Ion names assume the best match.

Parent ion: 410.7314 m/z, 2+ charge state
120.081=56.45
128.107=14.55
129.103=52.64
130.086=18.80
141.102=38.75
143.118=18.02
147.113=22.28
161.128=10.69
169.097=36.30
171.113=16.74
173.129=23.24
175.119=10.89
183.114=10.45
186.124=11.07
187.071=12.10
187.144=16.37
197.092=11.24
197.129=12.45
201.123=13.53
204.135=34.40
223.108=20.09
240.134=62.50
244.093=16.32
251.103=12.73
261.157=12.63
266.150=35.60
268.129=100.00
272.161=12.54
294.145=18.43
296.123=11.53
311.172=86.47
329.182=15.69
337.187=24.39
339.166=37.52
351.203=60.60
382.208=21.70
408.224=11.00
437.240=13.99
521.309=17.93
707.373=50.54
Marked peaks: y3 = 351.203; immonium F = 120.081; y1-H2O = 129.103; y7 = 707.373; b4-H2O = 339.166; y2 = 204.135; y1 = 147.113; y1-NH3 = 130.086; a2 = 143.118; y5 = 521.309; b2 = 171.113; int(GEG) = 244.093; y5^2 = 261.157; a3 = 272.161; y2-H2O = 186.124
Candidates, best first: {"IGEGIFGK": "confident"}
Molecular formula: C38H61N9O11; Calculated mass: 819.4491 Da; Precursor error: -1.0 ppm; Explained intensity: 40%; Backbone bonds with an ion: 6 of 7; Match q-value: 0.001; Measured neutral mass: 819.448 Da

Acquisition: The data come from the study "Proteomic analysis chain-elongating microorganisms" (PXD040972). Sample conditions: organism: Clostridium kluyveri-dominated enrichment culture; material: cell pellet; medium: mineral medium. Digest: trypsin. Instrument = Q Exactive; fragmentation = HCD.